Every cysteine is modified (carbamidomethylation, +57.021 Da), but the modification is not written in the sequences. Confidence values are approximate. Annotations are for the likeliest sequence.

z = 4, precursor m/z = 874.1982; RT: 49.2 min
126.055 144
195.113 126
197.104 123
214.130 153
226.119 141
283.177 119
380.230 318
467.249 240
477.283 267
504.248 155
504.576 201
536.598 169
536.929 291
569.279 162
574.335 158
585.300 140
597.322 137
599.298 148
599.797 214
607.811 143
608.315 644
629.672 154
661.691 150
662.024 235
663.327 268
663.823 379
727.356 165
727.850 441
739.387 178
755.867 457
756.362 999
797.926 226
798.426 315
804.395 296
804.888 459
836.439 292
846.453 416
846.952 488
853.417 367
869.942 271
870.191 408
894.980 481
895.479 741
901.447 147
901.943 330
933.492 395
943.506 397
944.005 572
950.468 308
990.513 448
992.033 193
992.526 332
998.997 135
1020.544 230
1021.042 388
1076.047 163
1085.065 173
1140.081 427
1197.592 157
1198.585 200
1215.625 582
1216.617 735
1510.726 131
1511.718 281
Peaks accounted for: {"739.387": "y7", "836.439": "y8 +P", "933.492": "y9 +P", "467.249": "y9^2", "990.513": "y10 +G", "1215.625": "y12 +PQ", "608.315": "y12^2", "797.926": "y16^2", "846.453": "y17^2 +P", "894.980": "y18^2 +P", "943.506": "y19^2 +P", "992.033": "y20^2 +P", "661.691": "y20^3", "1020.544": "y21^2 +G", "1085.065": "y22^2 +Q[+0.9840]", "214.130": "b2 +GR", "1197.592": "b12", "599.298": "b12^2", "663.327": "b13^2 +Q", "727.850": "b14^2 +Q[+0.9840]", "1511.718": "b15 +G", "756.362": "b15^2", "504.576": "b15^3", "804.888": "b16^2 +P", "536.929": "b16^3", "853.417": "b17^2 +P", "569.279": "b17^3", "901.943": "b18^2 +P", "950.468": "b19^2 +P", "998.997": "b20^2 +P", "1140.081": "b23^2 +PGK", "226.119": "y2-18", "599.797": "y12-17^2", "197.104": "b2-17", "869.942": "precursor-17^4", "195.113": "PP internal", "283.177": "PGK internal", "380.230": "PPGK internal", "477.283": "PPPGK internal", "574.335": "PPPPGK internal", "662.024": "y20^3 M+1", "663.823": "b13^2 M+1", "798.426": "y16^2 M+1", "846.952": "y17^2 M+1", "870.191": "precursor-17^4 M+1", "895.479": "y18^2 M+1", "944.005": "y19^2 M+1", "992.526": "y20^2 M+1", "1021.042": "y21^2 M+1"}
Sequence: GRPQGPPQQGGHQQ[+0.9840]GPPPPPPGKPQGPPPQGGRPQ
Confidence: probable
Also possible: GRPQGPPQQGGHQ[+0.9840]QGPPPPPPGKPQGPPPQGGRPQ (outside chance)
Too few site-determining ions to place the modification firmly.
Molecular formula: C152H233N51O45; Monoisotopic mass: 3492.7512 Da; Precursor error: +3.6 ppm; Intensity explained: 83%; Organism: Homo sapiens; Observed mass: 3492.764 Da; Order not fixed by the main ion series: G1-R2, P3-H12, P21-K23, P24-Q25, P29-Q35

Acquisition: The sample was sourced from Homo sapiens. Sample details: material: stimulated saliva; extract: LysC and trypsin digest; method: nano-LC C18 reversed phase, Q Exactive HF, top12 DDA HCD. The technique used to fragment the peptides was HCD.